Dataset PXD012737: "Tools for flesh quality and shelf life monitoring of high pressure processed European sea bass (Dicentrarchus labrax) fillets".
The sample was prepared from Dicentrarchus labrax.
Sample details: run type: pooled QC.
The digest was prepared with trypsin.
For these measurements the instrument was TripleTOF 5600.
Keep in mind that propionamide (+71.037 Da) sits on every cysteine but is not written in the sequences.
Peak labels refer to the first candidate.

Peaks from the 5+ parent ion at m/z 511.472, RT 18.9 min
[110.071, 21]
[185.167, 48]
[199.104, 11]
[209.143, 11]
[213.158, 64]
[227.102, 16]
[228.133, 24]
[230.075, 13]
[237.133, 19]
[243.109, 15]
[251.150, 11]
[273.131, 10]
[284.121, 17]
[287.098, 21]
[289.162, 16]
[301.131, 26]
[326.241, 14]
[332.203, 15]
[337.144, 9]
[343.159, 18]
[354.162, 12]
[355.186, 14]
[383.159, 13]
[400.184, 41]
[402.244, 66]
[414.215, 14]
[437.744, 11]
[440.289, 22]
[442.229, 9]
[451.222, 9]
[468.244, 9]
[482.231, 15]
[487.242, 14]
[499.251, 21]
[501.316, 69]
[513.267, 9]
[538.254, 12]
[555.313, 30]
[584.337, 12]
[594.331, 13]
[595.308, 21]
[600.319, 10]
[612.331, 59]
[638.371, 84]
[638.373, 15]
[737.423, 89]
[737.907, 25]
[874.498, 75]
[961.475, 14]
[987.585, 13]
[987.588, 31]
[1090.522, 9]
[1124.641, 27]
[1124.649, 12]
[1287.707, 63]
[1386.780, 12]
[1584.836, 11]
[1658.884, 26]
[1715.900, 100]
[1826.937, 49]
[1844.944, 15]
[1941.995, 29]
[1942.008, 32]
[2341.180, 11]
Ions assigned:
| m/z | ion |
|---|---|
| 289.162 | y3 |
| 402.244 | y4 |
| 501.316 | y5 |
| 638.373 | y6 |
| 874.498 | y8 |
| 987.585 | y9 |
| 1124.641 | y10 |
| 1287.707 | y11 |
| 1386.780 | y12 |
| 1658.884 | y15 |
| 1715.900 | y16 |
| 1844.944 | y17 |
| 1942.008 | y18 |
| 2341.180 | y22 |
| 213.158 | b2 |
| 326.241 | b3 |
| 440.289 | b4 |
| 555.313 | b5 |
| 612.331 | b6 |
| 1584.836 | y14-NH3 |
| 1826.937 | y17-H2O |
| 594.331 | b6-H2O |
| 595.308 | b6-NH3 |
| 185.167 | a2 |
| 584.337 | a6 |
| 227.102 | int. PE |
| 228.133 | int. IN |
| 230.075 | int. ND |
| 237.133 | int. HV |
| 243.109 | int. GGQ |
| 251.150 | int. HI |
| 287.098 | int. NDG |
| 301.131 | int. YH |
| 343.159 | int. IND |
| 400.184 | int. INDG |
| 414.215 | int. YHI |
| 442.229 | int. VIND |
| 110.071 | immonium H |
Call: IVINDGPEGGQSVYHIHVHVLGGR (prob. 0.99)
Theoretical neutral mass: 2552.3248 Da
Explained intensity: 69%
Backbone bonds with an ion: 17 of 23
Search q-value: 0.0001
Organism: Dicentrarchus labrax